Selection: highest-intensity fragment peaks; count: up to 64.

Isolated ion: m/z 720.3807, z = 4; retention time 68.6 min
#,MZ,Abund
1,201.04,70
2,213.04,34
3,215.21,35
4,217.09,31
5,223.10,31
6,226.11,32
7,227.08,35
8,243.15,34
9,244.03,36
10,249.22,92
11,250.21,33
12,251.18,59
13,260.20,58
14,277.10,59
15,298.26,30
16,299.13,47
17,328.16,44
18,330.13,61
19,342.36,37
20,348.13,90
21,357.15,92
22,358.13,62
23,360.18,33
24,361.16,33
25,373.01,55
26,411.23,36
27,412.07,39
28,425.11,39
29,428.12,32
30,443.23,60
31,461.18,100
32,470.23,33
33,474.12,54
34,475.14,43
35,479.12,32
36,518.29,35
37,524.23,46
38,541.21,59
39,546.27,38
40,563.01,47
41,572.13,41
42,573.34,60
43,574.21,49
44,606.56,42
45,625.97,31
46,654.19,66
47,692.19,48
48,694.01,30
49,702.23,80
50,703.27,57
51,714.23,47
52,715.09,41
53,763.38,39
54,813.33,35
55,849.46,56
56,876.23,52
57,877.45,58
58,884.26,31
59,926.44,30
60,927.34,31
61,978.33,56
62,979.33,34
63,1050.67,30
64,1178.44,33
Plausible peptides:
1. LENIAIPDPKPAMFYEAEEFVTLIK, probability 99%
Elemental formula: C135H208N28O39S
Precursor mass error: +2.2 ppm
Share of listed intensity explained: 23%
Species: Bacillus subtilis
Neutral mass: 2877.494 Da
Stretches of unproven order: L1-E2, P7-Y15, E16-A17, E19-F20, I24-K25
Fragment annotation: {"260.20": "y2", "373.01": "y3", "474.12": "y4", "573.34": "y5", "849.46": "y7", "978.33": "y8", "1178.44": "y10", "243.15": "b2", "357.15": "b3", "470.23": "b4", "541.21": "b5", "654.19": "b6", "979.33": "y8 M+1"}

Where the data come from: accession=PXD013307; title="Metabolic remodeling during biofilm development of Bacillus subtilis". Species: Bacillus subtilis subsp. subtilis NCIB 3610 = ATCC 6051 = DSM 10. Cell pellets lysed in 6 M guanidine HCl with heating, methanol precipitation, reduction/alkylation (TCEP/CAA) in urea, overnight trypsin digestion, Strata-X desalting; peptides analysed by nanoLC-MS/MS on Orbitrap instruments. The sample: strain: NCIB 3610; material: pellicle biofilm cells; time: 32 h. Digest: trypsin. Fragmentation: HCD. Low-resolution MS/MS; allow 0.5 m/z on fragment masses.